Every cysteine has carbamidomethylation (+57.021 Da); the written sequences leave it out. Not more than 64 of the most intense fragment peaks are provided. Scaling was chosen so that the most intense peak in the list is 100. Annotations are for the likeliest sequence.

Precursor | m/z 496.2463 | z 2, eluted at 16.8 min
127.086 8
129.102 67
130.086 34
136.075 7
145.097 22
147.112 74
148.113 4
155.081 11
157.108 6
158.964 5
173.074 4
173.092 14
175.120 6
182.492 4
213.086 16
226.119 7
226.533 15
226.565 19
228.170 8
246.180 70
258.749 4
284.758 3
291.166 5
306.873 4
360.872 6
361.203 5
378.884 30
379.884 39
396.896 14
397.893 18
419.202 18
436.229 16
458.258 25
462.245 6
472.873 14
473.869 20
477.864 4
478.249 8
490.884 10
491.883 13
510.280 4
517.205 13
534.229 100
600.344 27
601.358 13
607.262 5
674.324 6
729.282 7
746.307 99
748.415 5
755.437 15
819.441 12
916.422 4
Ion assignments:
| m/z | ion |
|---|---|
| 147.112 | y1 |
| 246.180 | y2 |
| 361.203 | y3 |
| 458.258 | y4 |
| 419.202 | b3 |
| 534.229 | b4 |
| 746.307 | b6 |
| 129.102 | y1-H2O |
| 130.086 | y1-NH3 |
| 228.170 | y2-H2O |
| 517.205 | b4-NH3 |
| 729.282 | b6-NH3 |
| 213.086 | int DP |
Top candidate: RFDDPDVK
Assignment confidence: 0.99
Formula: C43H66N12O15
Matched intensity: 55%
Backbone bonds with an ion: 5 of 7

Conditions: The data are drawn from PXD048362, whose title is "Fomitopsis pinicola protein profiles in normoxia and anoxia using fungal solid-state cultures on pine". Sample species: Fomitopsis pinicola. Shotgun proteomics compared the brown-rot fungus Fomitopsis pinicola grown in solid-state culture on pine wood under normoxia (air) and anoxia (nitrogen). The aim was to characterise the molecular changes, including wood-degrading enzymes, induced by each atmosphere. The digestion used trypsin. Acquisition was done on Orbitrap Exploris 480.